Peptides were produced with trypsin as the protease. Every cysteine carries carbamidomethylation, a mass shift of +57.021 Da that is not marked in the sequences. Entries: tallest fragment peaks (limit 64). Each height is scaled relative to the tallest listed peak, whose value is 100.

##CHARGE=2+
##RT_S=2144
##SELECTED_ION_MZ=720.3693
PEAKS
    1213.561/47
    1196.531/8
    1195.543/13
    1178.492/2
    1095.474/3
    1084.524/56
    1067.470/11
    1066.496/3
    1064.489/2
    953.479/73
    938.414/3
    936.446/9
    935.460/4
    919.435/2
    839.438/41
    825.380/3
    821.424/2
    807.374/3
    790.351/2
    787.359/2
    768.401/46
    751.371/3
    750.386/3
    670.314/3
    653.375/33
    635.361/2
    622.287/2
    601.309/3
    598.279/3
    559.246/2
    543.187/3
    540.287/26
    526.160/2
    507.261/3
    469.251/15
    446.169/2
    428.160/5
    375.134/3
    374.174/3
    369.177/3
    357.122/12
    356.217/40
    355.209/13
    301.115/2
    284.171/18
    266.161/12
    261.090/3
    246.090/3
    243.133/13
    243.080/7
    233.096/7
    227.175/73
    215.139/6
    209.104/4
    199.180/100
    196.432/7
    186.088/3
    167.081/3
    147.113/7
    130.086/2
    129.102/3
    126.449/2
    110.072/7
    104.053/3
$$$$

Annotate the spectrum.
[(147.113, "y(1) +K"), (284.171, "y(2) +H"), (355.209, "y(3) +A"), (469.251, "y(4) +N"), (540.287, "y(5) +A"), (653.375, "y(6) +L"), (768.401, "y(7) +D"), (839.438, "y(8) +A"), (953.479, "y(9) +N"), (1084.524, "y(10) +M"), (1213.561, "y(11) +E"), (227.175, "b(2) +LL"), (356.217, "b(3) +E"), (601.309, "b(5) +MN"), (787.359, "b(7) +AD"), (129.102, "y(1)-H2O"), (130.086, "y(1)-NH3"), (266.161, "y(2)-H2O"), (750.386, "y(7)-H2O"), (751.371, "y(7)-NH3"), (821.424, "y(8)-H2O"), (935.460, "y(9)-H2O"), (936.446, "y(9)-NH3"), (1066.496, "y(10)-H2O"), (1195.543, "y(11)-H2O"), (1196.531, "y(11)-NH3"), (598.279, "y(11)-H2O++"), (199.180, "a(2)"), (186.088, "internal-NA"), (209.104, "internal-AH"), (215.139, "internal-LE-CO"), (233.096, "internal-EM-CO"), (243.080, "internal-EM-H2O"), (243.133, "internal-LE"), (246.090, "internal-MN"), (261.090, "internal-EM"), (301.115, "internal-NAD"), (357.122, "internal-EMN-H2O"), (374.174, "internal-LEM"), (375.134, "internal-EMN"), (446.169, "internal-EMNA"), (104.053, "imm(M)"), (110.072, "imm(H)")]

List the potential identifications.
1) LLEMNADLANAHK: 99%

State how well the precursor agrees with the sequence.
That is an error of +0.1 ppm, since the calculated m/z is 720.3692.

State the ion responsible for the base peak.
The peak at m/z 199.180 is the ion a(2), which here means the first 2 residues (LL), charge 1+, minus CO.

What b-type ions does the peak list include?
b2, b3, b5 and b7.

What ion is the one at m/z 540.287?
Peak at m/z 540.287, assigned y(5): the last 5 residues (ANAHK), charge 1+.